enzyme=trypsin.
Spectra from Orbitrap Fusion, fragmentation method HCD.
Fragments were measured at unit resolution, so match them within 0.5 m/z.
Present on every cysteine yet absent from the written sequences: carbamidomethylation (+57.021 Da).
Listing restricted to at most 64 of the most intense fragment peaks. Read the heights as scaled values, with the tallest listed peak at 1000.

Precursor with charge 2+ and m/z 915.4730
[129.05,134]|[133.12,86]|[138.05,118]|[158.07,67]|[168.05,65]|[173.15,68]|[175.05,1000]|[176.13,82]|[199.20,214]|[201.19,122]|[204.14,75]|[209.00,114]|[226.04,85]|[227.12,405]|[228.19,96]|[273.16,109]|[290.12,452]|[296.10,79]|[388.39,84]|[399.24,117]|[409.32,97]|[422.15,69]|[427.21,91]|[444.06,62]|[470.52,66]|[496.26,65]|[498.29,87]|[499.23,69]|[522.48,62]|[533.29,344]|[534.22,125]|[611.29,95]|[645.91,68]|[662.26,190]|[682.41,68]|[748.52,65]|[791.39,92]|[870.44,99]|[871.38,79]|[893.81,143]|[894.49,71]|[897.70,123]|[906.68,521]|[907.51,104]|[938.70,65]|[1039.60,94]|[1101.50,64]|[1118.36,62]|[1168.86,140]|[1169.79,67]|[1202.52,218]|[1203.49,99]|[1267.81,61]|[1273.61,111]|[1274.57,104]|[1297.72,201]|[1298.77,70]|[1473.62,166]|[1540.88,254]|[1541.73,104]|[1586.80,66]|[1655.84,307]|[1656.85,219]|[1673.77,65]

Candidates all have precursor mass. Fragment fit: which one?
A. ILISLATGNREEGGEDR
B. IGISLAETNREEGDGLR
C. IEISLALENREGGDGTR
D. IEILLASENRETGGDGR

A

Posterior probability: 0.99
Ion assignments:
y1	175.05
prec-H2O++	906.68
y2	290.12
b2	227.12
y5	533.29
b16	1655.84
b15	1540.88
b16 iso1	1656.85
y11-NH3	1202.52
a2	199.20
b12	1297.72
y6	662.26
y14-NH3	1473.62
y5 iso1	534.22
a4	399.24
y12-NH3	1273.61
y2-NH3	273.16
y12-NH3 iso1	1274.57
b15 iso1	1541.73
y11-NH3 iso1	1203.49
b4-H2O	409.32
b6	611.29
b10	1039.60
y7	791.39
b4	427.21
b12 iso1	1298.77
y12++	645.91
y1-NH3	158.07
y15-NH3	1586.80
y10-NH3	1101.50
y10	1118.36